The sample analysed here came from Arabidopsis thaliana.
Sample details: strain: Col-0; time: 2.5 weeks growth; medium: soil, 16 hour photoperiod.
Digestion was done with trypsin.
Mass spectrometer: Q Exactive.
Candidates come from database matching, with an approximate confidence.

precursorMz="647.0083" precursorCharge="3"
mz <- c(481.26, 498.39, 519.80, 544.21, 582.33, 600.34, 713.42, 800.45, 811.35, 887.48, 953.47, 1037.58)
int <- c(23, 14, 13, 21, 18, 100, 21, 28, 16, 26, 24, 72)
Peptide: IKPAPDSEDVSSLPLNEK
Confidence: very likely
Also possible: none
Modified residues: none | Mass error: +4.4 ppm | Explained intensity: 58% | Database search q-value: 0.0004
Peaks accounted for:
y5: 600.34
y7: 800.45
y8: 887.48
b9: 953.47
y6: 713.42
y5-H2O: 582.33